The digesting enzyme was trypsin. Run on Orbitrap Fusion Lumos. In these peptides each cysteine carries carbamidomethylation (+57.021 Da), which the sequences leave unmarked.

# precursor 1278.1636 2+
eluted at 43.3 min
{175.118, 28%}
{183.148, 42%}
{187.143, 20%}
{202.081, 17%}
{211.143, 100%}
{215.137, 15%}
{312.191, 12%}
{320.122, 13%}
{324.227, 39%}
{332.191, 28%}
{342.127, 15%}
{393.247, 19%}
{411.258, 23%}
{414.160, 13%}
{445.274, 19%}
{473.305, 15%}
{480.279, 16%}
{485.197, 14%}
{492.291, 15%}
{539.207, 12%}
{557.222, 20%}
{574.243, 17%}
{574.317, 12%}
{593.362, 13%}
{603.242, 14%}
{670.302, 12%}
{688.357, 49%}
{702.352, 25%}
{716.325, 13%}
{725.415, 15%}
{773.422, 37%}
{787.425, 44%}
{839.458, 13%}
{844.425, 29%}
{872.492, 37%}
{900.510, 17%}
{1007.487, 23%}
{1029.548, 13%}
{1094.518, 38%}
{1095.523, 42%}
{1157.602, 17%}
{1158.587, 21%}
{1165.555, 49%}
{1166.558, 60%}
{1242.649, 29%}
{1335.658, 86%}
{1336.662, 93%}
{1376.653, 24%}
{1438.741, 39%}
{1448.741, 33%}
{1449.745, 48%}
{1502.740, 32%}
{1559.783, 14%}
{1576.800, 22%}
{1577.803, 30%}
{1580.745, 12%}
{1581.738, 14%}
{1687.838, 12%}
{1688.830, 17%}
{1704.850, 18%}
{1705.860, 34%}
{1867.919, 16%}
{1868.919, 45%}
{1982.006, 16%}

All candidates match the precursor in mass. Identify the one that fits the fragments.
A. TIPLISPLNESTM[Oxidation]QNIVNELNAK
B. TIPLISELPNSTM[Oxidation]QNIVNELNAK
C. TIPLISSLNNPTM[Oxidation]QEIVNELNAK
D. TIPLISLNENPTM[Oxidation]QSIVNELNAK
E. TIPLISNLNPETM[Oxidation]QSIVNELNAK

The answer is C. Matches (b and y ions) = 9 for A, 10 for B, 12 for C, 9 for D and 9 for E.

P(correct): 0.95
Annotated peaks: 688.357: y6; 787.425: y7; 1438.741: y13-CH4SO; 1502.740: y13; 332.191: y3; 187.143: a2; 445.274: y4; 1157.602: y10; 900.510: y8; 1982.006: b18; 215.137: b2; 1029.548: y9; 312.191: b3; 574.317: y5